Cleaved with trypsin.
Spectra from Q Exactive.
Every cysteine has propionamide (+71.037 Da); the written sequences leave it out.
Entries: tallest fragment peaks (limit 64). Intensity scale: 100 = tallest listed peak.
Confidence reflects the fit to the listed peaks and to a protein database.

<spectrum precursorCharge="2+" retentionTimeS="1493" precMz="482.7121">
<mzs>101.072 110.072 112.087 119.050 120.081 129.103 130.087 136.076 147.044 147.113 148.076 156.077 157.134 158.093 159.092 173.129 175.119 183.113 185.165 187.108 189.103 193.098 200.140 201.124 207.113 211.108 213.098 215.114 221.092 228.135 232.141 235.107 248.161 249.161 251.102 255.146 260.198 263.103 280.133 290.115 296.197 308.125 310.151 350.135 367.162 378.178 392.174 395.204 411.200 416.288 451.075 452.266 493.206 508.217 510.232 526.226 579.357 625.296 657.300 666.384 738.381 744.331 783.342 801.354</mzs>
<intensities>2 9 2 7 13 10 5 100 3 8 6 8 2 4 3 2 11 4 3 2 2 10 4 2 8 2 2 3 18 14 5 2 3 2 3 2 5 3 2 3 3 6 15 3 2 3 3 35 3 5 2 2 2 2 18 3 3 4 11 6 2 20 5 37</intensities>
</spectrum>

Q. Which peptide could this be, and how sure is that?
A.
1. YGSDYFGR [0.90]
2. YGSDFYGR [0.05]
The order of two neighbouring residues is in doubt.

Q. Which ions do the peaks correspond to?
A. 112.087 imm(R-NH3), 120.081 imm(F), 136.076 imm(Y), 158.093 y1-NH3, 175.119 y1, 193.098 a2, 215.114 y2-NH3, 221.092 b2, 232.141 y2, 290.115 b3-H2O, 308.125 b3, 392.174 y7-H2O²⁺, 657.300 y5, 744.331 y6, 783.342 y7-H2O, 801.354 y7

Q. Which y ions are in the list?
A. y1, y2, y5, y6 and y7.

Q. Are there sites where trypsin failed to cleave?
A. No site was missed.

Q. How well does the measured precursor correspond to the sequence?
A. Compared with the calculated m/z (482.7116), the error amounts to +1.0 ppm.

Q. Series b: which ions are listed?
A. b2 and b3.